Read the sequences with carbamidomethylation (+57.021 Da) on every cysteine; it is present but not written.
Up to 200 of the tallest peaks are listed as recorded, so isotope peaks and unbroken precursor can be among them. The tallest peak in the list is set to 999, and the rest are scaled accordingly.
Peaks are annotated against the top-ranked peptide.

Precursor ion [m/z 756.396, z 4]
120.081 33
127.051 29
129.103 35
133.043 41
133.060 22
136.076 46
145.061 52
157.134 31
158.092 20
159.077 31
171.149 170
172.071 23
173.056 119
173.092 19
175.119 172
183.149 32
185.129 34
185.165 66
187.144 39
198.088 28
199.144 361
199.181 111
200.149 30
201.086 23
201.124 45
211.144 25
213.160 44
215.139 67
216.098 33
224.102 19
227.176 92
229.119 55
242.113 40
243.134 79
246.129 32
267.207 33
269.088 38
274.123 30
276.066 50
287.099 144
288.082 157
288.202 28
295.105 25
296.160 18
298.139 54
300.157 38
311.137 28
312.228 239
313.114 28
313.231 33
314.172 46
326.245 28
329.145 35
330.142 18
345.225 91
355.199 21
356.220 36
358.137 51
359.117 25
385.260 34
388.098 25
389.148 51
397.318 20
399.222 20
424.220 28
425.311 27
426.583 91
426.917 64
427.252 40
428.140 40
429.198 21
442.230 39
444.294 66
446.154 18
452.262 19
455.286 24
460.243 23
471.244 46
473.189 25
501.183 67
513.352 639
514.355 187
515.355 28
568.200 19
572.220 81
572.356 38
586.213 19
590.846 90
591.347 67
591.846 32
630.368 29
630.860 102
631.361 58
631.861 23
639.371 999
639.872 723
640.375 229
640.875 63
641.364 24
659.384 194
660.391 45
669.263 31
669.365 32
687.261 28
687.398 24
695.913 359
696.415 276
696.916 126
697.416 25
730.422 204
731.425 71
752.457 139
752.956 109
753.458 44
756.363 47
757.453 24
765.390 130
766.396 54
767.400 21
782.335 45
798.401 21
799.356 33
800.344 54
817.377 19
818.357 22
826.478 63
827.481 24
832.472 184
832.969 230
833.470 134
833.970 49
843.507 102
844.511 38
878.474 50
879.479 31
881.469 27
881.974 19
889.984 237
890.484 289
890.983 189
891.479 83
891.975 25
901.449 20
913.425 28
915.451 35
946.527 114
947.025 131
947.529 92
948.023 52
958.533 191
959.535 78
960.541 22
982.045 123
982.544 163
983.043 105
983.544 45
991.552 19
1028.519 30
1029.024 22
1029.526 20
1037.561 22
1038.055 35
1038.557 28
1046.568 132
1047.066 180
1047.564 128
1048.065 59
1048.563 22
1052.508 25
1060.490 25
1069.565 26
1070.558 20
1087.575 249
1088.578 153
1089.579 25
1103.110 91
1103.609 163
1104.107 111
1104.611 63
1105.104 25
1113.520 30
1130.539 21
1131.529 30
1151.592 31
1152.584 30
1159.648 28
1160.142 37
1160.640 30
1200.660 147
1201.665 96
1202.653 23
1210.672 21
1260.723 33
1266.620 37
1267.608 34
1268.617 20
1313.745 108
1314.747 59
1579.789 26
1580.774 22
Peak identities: 175.119 -> y1 +R, 288.202 -> y2 +L, 385.260 -> y3 +P, 513.352 -> y4 +K, 826.478 -> y7 +PTD, 590.846 -> y10++ +PTR, 639.371 -> y11++ +P, 426.583 -> y11+++, 695.913 -> y12++ +L, 752.457 -> y13++ +I, 832.472 -> y14++ +C, 889.984 -> y15++ +D, 946.527 -> y16++ +L, 982.045 -> y17++ +A, 1046.568 -> y18++ +E, 1103.110 -> y19++ +L, 1159.648 -> y20++ +L, 173.056 -> b2 +DG, 287.099 -> b3 +N, 358.137 -> b4 +A, 817.377 -> b9, 1130.539 -> b12 +LEA, 158.092 -> y1-NH3, 630.368 -> y11-H2O++, 630.860 -> y11-NH3++, 687.398 -> y12-NH3++, 881.469 -> y15-NH3++, 1037.561 -> y18-H2O++, 1038.055 -> y18-NH3++, 269.088 -> b3-H2O, 428.140 -> b5-NH3, 586.213 -> b7-NH3, 687.261 -> b8-NH3, 799.356 -> b9-H2O, 800.344 -> b9-NH3, 913.425 -> b10-NH3, 145.061 -> a2, 330.142 -> a4, 157.134 -> int(AL-CO), 159.077 -> int(AS), 172.071 -> int(GN), 173.092 -> int(EA-CO), 183.149 -> int(LP-CO), 185.129 -> int(AL), 187.144 -> int(TL-CO), 198.088 -> int(ASG-H2O), 199.181 -> int(LL-CO), 201.086 -> int(EA), 201.124 -> int(LD-CO), 211.144 -> int(LP), 215.139 -> int(TL), 216.098 -> int(ASG), 227.176 -> int(LL), 229.119 -> int(LD), 243.134 -> int(LE), 246.129 -> int(CI-CO), 274.123 -> int(CI), 276.066 -> int(DC), 296.160 -> int(PPT), 300.157 -> int(ALD), 314.172 -> int(LEA), 356.220 -> int(LLE), 389.148 -> int(LDC), 429.198 -> int(EALD), 442.230 -> int(PTDK), 452.262 -> int(PPTR), 133.043 -> imm(C(cam)), 426.917 -> y11+++ iso1, 427.252 -> y11+++ iso2, 514.355 -> y4 iso1, 515.355 -> y4 iso2, 591.347 -> y10++ iso1, 591.846 -> y10++ iso2, 631.361 -> y11-NH3++ iso1, 631.861 -> y11-NH3++ iso2, 639.872 -> y11++ iso1, 640.375 -> y11++ iso2, 640.875 -> y11++ iso3, 696.415 -> y12++ iso1, 696.916 -> y12++ iso2, 697.416 -> y12++ iso3, 752.956 -> y13++ iso1, 753.458 -> y13++ iso2, 827.481 -> y7 iso1, 832.969 -> y14++ iso1, 833.470 -> y14++ iso2, 833.970 -> y14++ iso3, 881.974 -> y15-NH3++ iso1, 890.484 -> y15++ iso1, 890.983 -> y15++ iso2, 891.479 -> y15++ iso3, 947.025 -> y16++ iso1, 947.529 -> y16++ iso2, 948.023 -> y16++ iso3, 982.544 -> y17++ iso1, 983.043 -> y17++ iso2, 983.544 -> y17++ iso3, 1038.557 -> y18-NH3++ iso1, 1047.066 -> y18++ iso1, 1047.564 -> y18++ iso2, 1048.065 -> y18++ iso3, 1103.609 -> y19++ iso1, 1104.107 -> y19++ iso2, 1104.611 -> y19++ iso3, 1160.142 -> y20++ iso1, 1160.640 -> y20++ iso2
Putative peptide: DGNASGTTLLEALDCILPPTRPTDKPLR with an M+1 precursor
Confidence: about even
Could also be: DGN[Deamidated]ASGTTLLEALDCILPPTRPTDKPLR (less likely)
A deamidated peptide is hard to tell from a heavier isotope of the unmodified one.
Measured neutral mass: 3021.555 Da (M+1 peak)

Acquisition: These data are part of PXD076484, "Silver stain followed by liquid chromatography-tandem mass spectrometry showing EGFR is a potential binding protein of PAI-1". The biological material was derived from Homo sapiens. Recorded for this sample: strain: Panc-1; material: pancreatic ductal adenocarcinoma cells; treatment: pull-down with bait Flag-PAI-1; extract: anti-Flag immunoprecipitate. Peptides were produced with trypsin as the protease. Run on Q Exactive Plus, fragmented with HCD.